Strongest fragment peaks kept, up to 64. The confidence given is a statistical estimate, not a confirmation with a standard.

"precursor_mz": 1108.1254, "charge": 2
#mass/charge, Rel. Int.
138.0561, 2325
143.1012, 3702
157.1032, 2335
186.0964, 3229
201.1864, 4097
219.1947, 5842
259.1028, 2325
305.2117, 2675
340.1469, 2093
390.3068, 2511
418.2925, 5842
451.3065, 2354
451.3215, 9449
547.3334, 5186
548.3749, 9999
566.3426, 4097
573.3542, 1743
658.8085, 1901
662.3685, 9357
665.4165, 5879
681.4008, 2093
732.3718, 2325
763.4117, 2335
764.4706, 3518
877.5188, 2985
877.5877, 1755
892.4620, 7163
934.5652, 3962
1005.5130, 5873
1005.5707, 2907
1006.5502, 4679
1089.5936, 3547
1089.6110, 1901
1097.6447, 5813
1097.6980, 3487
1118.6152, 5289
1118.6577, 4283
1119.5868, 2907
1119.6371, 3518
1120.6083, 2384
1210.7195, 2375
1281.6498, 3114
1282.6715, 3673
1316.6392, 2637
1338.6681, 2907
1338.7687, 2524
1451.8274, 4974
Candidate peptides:
1) (itraq8)-LEDTELIYGIVVDK(itraq8) (99%)
Chemical formula: C87[13C]14H167N21[15N]2O31
Monoisotopic mass: 2214.2609 Da
Intensity explained: 41%
Observed mass: 2214.236 Da
Order not shown by the fragments: G9-I10
Fragment ions: 451.3215 is y1 | 566.3426 is y2 | 665.4165 is y3 | 764.4706 is y4 | 934.5652 is y6 | 1097.6447 is y7 | 1210.7195 is y8 | 418.2925 is b1 | 547.3334 is b2 | 662.3685 is b3 | 763.4117 is b4 | 892.4620 is b5 | 1118.6152 is b7 | 390.3068 is a1 | 305.2117 is tag ion

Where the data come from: The sample material stems from Arachis hypogaea. Sample details: run type: fraction series; material: shell; extract: high-pH reversed-phase peptide fraction; itraq channels: mixed treatment conditions. Cleavage enzyme: trypsin. Instrument for these spectra: TripleTOF 5600.